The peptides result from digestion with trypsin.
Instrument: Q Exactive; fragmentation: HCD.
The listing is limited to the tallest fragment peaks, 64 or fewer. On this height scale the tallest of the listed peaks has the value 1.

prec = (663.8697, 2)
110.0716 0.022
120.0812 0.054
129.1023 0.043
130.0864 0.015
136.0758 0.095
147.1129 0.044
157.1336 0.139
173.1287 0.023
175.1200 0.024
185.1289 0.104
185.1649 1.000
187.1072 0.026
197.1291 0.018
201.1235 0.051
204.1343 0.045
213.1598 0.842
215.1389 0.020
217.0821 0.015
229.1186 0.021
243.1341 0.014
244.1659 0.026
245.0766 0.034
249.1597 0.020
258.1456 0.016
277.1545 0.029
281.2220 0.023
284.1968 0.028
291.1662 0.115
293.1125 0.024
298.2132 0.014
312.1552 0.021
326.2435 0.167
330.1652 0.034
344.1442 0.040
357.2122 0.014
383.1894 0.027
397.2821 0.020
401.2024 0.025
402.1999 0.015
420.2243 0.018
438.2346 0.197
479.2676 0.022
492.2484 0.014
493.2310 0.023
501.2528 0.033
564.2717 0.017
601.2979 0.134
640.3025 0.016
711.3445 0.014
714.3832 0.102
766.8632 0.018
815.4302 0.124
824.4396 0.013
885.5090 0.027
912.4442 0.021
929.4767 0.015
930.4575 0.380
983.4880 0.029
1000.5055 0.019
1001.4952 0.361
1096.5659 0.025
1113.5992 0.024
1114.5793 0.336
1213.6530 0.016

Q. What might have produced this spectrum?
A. LVLAN[Deamidated]TLYFSGK
Certainty: 0.99

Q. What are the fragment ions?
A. 185.16 a(2), 213.16 b(2), 930.46 y(8), 1001.50 y(9), 1114.58 y(10), 438.23 y(4), 326.24 b(3), 157.13 LA-CO internal, 601.30 y(5), 815.43 y(7), 291.17 y(3), 185.13 LA internal, 714.38 y(6), 136.08 immonium Y, 120.08 immonium F, 204.13 y(2), 147.11 y(1), 129.10 y(1)-H2O, 330.17 N[Deamidated]TL internal, 501.25 y(9)^2, 983.49 y(9)-H2O, 277.15 LY internal, 284.20 VLA internal, 187.11 y(2)-NH3, 1096.57 y(10)-H2O, 401.20 LAN[Deamidated]T internal, 493.23 N[Deamidated]TLY internal, 312.16 N[Deamidated]TL-H2O internal, 912.44 y(8)-H2O, 215.14 TL internal, 397.28 b(4), 249.16 LY-CO internal, 197.13 TL-H2O internal, 420.22 y(4)-H2O, 1213.65 y(11), 217.08 N[Deamidated]T internal, 130.09 y(1)-NH3, 492.25 y(9)-H2O^2

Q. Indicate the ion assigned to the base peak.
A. The peak at m/z 185.1649 is a(2): the first 2 residues (LV), charge 1+, minus CO.

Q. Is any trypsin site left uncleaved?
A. None were missed.